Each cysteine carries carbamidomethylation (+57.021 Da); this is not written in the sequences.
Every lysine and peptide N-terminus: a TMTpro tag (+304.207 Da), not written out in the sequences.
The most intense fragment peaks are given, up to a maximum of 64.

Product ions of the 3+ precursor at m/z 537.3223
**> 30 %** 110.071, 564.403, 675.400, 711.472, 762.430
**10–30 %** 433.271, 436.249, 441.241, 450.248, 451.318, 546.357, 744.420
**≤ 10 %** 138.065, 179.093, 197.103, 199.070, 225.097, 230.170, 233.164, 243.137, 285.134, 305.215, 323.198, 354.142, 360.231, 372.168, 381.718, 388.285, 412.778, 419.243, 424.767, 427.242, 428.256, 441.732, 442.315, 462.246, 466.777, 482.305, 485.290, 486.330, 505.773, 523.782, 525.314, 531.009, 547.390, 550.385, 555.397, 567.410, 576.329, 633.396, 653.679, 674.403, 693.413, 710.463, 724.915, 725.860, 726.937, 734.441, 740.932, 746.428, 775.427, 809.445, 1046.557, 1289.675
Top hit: GALESHFLK
P(correct): 99%
Also possible: nothing close
Formula: C62[13C]14H122N14[15N]4O19
Calculated mass: 1608.9485 Da
Share of listed intensity explained: 69%
Backbone bonds with an ion: 7 of 8
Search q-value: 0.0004
Peak identities: 110.071 imm(H), 197.103 internal SH-CO, 225.097 internal SH, 285.134 internal HF, 305.215 intact tag, 354.142 internal ESH, 372.168 internal SHF, 424.767 y4++, 433.271 b2, 441.241 b6-H2O++, 450.248 b6++, 451.318 y1, 523.782 b7++, 546.357 b3, 564.403 y2, 675.400 b4, 711.472 y3, 744.420 b5-H2O, 762.430 b5, 1046.557 b7

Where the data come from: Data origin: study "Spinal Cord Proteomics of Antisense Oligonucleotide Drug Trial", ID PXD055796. The sample was prepared from Homo sapiens. Experimental condition: run type: fraction series; material: spinal cord tissue; extract: high-pH reversed-phase peptide fraction; fraction: 05. Cleaved with trypsin. Spectra were acquired by HCD fragmentation; the instrument was Orbitrap Astral.